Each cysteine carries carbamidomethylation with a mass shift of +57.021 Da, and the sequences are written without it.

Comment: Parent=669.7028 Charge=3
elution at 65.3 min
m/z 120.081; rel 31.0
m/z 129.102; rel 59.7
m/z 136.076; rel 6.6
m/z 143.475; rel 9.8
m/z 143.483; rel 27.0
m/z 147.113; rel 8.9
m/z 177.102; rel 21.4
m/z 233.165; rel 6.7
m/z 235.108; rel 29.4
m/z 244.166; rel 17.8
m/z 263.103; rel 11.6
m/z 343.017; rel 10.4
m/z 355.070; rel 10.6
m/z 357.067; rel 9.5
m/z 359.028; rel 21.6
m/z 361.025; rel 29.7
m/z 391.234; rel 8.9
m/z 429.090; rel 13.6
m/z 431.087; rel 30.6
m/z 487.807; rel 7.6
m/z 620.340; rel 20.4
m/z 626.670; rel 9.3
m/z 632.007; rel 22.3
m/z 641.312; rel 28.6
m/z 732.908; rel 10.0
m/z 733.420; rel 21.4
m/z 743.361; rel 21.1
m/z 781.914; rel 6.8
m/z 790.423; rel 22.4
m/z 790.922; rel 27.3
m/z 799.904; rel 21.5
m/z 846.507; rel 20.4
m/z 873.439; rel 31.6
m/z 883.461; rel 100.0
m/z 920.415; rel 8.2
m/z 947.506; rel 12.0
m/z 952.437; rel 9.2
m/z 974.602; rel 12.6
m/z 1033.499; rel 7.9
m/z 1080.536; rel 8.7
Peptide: IKGFD(-h2o)DDFIKLLTQFPK
Confidence in the match: 65%
Alternatives: IKGFDDD(-h2o)FIKLLTQFPK (prob. 5%); IKGFDD(-h2o)DFIKLLTQFPK (prob. 5%)
Fragment ions, taking the likeliest candidate:
m/z 120.081; rel 31.0; ion immonium F
m/z 129.102; rel 59.7; ion y1-H2O
m/z 136.076; rel 6.6; ion ?
m/z 143.475; rel 9.8; ion ?
m/z 143.483; rel 27.0; ion ?
m/z 147.113; rel 8.9; ion y1
m/z 177.102; rel 21.4; ion ?
m/z 233.165; rel 6.7; ion ?
m/z 235.108; rel 29.4; ion ?
m/z 244.166; rel 17.8; ion y2
m/z 263.103; rel 11.6; ion ?
m/z 343.017; rel 10.4; ion ?
m/z 355.070; rel 10.6; ion ?
m/z 357.067; rel 9.5; ion ?
m/z 359.028; rel 21.6; ion ?
m/z 361.025; rel 29.7; ion ?
m/z 391.234; rel 8.9; ion y3
m/z 429.090; rel 13.6; ion ?
m/z 431.087; rel 30.6; ion ?
m/z 487.807; rel 7.6; ion y8²⁺
m/z 620.340; rel 20.4; ion y5
m/z 626.670; rel 9.3; ion ?
m/z 632.007; rel 22.3; ion y16³⁺
m/z 641.312; rel 28.6; ion ?
m/z 732.908; rel 10.0; ion y12²⁺
m/z 733.420; rel 21.4; ion y6
m/z 743.361; rel 21.1; ion ?
m/z 781.914; rel 6.8; ion ?
m/z 790.423; rel 22.4; ion ?
m/z 790.922; rel 27.3; ion ?
m/z 799.904; rel 21.5; ion ?
m/z 846.507; rel 20.4; ion y7
m/z 873.439; rel 31.6; ion ?
m/z 883.461; rel 100.0; ion y15²⁺
m/z 920.415; rel 8.2; ion b8
m/z 947.506; rel 12.0; ion y16²⁺
m/z 952.437; rel 9.2; ion ?
m/z 974.602; rel 12.6; ion y8
m/z 1033.499; rel 7.9; ion b9
m/z 1080.536; rel 8.7; ion ?

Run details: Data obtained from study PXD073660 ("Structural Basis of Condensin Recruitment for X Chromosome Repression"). The analysed material came from Caenorhabditis elegans. Sample details: treatment: BS3 cross-linking; dose: 0.5 mM BS3; extract: in-gel trypsin digest of cross-linked bands. The protease here was trypsin. Instrument of acquisition: Orbitrap Ascend.